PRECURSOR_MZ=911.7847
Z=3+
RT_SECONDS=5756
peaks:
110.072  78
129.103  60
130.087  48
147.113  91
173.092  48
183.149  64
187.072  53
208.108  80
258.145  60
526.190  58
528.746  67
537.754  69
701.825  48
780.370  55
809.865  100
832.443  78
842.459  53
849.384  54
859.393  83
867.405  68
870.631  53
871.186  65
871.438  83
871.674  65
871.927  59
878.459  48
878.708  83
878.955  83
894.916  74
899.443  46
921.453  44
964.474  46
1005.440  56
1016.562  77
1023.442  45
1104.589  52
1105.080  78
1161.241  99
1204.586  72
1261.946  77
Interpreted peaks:
  147.113 y1
  832.443 y7
  1016.562 y9
  1104.589 y19²⁺
  526.190 b5
  701.825 b12²⁺
  809.865 b14²⁺
  859.393 b15²⁺
  894.916 b16²⁺
  129.103 y1-H2O
  130.087 y1-NH3
  258.145 y2-NH3
  110.072 immonium H
Ranked matches:
1. SDEGHPFRAYLESEVAISEELVQK (good)
Modified residues: none
Calculated mass: 2732.3293 Da
Mass error: +1.1 ppm
Share of listed intensity explained: 35%
Cleavages seen: 7 of 23
Source protein: Reticulon-4 (Rtn4, Q99P72)
Residues: 1037-1060
Taxon: Mus musculus
Neutral mass: 2732.332 Da

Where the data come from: Sample species: Mus musculus. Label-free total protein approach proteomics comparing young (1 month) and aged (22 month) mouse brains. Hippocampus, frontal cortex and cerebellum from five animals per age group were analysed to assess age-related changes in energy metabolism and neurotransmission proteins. Sample details: strain: C57BL/10J; extract: SDS lysate, MED FASP LysC and trypsin digest. Proteolysis was carried out with trypsin. Instrument: Q Exactive HF; fragmentation: HCD.